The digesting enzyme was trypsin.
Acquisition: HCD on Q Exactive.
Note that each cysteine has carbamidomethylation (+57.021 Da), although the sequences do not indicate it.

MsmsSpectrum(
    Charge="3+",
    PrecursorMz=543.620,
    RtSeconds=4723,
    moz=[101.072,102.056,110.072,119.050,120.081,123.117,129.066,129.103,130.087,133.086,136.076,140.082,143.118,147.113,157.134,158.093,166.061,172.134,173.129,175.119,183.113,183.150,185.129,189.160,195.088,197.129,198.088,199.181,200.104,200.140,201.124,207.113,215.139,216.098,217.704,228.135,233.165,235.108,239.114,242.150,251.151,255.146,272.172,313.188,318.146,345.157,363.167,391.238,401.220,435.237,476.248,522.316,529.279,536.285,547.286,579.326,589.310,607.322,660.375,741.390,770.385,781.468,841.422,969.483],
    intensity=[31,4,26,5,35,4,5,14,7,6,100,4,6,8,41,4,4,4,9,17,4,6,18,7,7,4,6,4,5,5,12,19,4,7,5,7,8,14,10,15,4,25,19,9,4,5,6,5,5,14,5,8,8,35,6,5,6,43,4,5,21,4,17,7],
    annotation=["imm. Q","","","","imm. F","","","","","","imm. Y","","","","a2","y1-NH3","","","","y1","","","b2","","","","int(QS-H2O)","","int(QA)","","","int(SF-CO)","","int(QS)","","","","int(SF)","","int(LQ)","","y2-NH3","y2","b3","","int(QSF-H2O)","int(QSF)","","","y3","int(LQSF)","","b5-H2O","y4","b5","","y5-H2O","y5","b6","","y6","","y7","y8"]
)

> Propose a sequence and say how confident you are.
ALQSFIQAYATYPR
Confidence: 0.99

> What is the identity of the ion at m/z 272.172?
m/z 272.172 is due to y2, that is, the last 2 residues (PR), charge 1+.

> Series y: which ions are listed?
y1, y2, y3, y4, y5, y6, y7 and y8.

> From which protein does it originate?
ATP-dependent DNA helicase DDX31 (DDX31, Q9H8H2), residues 714 to 727.